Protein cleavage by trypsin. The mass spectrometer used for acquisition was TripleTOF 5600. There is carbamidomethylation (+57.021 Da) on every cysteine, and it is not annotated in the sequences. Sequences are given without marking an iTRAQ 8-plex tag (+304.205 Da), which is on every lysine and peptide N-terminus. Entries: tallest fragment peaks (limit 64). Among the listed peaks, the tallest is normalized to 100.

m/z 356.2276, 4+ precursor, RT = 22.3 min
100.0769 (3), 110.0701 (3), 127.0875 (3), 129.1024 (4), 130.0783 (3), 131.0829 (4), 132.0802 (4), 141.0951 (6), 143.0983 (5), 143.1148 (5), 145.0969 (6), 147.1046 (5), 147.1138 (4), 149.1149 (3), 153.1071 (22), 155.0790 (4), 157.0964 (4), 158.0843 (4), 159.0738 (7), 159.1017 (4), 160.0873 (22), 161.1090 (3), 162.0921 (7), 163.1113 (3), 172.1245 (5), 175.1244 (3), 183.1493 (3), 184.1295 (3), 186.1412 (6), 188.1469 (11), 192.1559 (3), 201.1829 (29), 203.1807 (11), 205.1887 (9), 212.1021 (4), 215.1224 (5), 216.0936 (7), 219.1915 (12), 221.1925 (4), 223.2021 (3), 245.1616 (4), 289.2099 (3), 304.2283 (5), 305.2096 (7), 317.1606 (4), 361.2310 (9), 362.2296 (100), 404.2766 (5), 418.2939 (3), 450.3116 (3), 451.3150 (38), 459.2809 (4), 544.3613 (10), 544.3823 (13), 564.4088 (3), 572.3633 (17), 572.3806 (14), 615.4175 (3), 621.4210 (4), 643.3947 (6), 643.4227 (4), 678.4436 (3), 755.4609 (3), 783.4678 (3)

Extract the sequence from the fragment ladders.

Taking the precursor at m/z 356.2276 with its charge of 4+, we get a neutral mass of 1420.881 Da.

Stepping through the y ions from the C-terminus, beginning from water plus a proton (19.018):
y1 451.3150: +432.2972 = K(+304.21)
y2 564.4088: +113.0938 = L/I
y3 621.4210: +57.0122 = G
y4 678.4436: +57.0226 = G
Step from the last y ion to MH+: 743.44 = an open gap

b series, read from the N-terminus, beginning at a proton (1.007):
b1 362.2296: +361.2223 = G with the terminal +304.21
b2 459.2809: +97.0513 = P
b3 572.3633: +113.0824 = L/I
b4 643.3947: +71.0314 = A

Between the cleavages of b 643.3947 and y 678.4436, by the precursor mass: 101.06 = T

Sequence matched: GPLATGGIK (theoretical mass 1420.886 Da). The steps do not tell L from I, so the letters chosen there are not shown by the ladders.

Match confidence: 0.99
Fragment ions: 451.3150 y1; 564.4088 y2; 621.4210 y3; 678.4436 y4; 362.2296 b1; 459.2809 b2; 572.3633 b3; 643.3947 b4; 783.4678 b6-H2O; 544.3823 a3; 305.2096 tag ion